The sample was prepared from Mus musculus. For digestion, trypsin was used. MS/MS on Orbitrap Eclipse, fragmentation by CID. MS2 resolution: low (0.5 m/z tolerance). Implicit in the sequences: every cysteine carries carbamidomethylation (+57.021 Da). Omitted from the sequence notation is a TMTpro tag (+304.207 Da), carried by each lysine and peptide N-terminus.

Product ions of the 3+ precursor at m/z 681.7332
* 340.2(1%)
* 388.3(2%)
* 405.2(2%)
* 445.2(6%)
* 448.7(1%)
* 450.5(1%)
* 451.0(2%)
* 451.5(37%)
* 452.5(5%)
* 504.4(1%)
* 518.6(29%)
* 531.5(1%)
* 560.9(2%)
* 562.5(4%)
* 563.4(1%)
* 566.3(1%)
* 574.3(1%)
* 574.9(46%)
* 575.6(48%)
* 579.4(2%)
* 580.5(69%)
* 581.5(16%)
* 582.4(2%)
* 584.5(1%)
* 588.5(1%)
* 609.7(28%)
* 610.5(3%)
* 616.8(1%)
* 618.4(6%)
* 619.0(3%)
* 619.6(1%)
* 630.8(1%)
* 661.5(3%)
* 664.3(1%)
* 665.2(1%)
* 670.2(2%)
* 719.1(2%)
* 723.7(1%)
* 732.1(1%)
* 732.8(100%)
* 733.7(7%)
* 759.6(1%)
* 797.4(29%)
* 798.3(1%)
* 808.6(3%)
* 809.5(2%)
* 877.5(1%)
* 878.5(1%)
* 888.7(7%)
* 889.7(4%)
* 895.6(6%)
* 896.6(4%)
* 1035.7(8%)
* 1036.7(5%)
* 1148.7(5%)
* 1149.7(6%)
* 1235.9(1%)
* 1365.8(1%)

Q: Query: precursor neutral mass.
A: The value is 2042.178 Da, the product of (m/z − 1.00728) and 3.

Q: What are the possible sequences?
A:
* LLVEEFISEVEK, 0.99

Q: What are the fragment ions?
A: 732.8 = b10²⁺ | 580.5 = y2 | 574.9 = b7²⁺ | 451.5 = y1 | 797.4 = b11²⁺ | 518.6 = b6²⁺ | 609.7 = b8-H2O²⁺ | 581.5 = y2 M+1 | 1035.7 = b6 | 888.7 = b5 | 895.6 = y5 | 618.4 = b8²⁺ | 1036.7 = b6 M+1 | 1148.7 = b7 | 452.5 = y1 M+1 | 889.7 = b5 M+1 | 562.5 = y2-H2O | 896.6 = y5 M+1 | 808.6 = y4 | 661.5 = y3-H2O | 809.5 = y4 M+1 | 563.4 = y2-H2O M+1

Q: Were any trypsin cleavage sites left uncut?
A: Zero.

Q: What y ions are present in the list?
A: y1, y2, y4 and y5.